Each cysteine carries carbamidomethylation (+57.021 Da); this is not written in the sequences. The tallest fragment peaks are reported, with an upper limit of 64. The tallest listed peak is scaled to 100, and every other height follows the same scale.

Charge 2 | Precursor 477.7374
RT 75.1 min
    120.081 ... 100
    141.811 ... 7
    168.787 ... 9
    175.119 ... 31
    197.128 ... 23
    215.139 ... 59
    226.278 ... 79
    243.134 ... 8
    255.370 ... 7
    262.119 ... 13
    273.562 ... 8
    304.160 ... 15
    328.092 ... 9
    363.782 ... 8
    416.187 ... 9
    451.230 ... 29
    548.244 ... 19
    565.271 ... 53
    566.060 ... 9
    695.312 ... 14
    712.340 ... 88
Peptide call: ELFNFER
Confidence: 0.99
Alternatives: none
Mods: none; Elemental formula: C44H63N11O13; Precursor error: -0.5 ppm; Bonds covered: 5 of 6; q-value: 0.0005; Protein match: Uncharacterized protein (CHLRE_06g258700v5, A0A2K3DMK8); Position in protein: 213-219; Species: Chlamydomonas reinhardtii; Neutral mass: 953.460 Da; Order taken from the database: E1-L2
Ion assignments: 120.081 imm(F) | 175.119 y1 | 215.139 a2 | 243.134 b2 | 262.119 internal FN | 304.160 y2 | 451.230 y3 | 548.244 y4-17 | 565.271 y4 | 695.312 y5-17 | 712.340 y5

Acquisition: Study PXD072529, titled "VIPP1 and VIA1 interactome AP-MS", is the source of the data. The study's record names Synechocystis sp. PCC 6803 and Chlamydomonas reinhardtii. Sample conditions: extract: co-immunoprecipitation eluate, in-gel trypsin digest. The peptides result from digestion with trypsin. Fragmented by HCD.